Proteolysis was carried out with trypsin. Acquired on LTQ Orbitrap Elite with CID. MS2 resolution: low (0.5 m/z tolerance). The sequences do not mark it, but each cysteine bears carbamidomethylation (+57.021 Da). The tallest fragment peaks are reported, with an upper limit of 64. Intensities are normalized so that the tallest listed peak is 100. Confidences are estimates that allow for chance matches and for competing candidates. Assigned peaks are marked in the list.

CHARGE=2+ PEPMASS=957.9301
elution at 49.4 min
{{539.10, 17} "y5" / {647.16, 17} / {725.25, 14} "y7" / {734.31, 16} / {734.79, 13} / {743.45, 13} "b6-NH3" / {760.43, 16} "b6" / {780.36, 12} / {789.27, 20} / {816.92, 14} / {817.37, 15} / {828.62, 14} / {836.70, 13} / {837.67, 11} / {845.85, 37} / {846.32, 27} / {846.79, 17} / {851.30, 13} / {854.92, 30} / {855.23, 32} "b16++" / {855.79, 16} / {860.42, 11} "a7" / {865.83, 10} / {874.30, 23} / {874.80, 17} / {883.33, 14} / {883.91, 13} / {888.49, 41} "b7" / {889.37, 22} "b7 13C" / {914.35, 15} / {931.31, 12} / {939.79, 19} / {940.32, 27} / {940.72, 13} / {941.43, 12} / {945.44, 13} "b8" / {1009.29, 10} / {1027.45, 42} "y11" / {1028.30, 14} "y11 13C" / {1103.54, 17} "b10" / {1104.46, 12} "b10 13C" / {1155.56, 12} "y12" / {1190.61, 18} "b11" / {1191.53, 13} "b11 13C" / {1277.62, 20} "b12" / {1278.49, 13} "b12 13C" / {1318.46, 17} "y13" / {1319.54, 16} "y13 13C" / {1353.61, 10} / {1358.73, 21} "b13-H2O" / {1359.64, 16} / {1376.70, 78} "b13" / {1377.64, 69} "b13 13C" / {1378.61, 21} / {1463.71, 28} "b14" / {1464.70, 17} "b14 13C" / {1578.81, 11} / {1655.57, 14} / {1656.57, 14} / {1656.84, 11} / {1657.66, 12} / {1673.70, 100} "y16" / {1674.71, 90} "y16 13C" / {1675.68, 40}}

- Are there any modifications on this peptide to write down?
  No, none.

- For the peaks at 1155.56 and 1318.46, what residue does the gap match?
  With a residue mass of 163.06, tyrosine (Y) matches the gap of 162.90.

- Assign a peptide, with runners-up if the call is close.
  LKPEEYQGGTSSVSNMGM [0.99]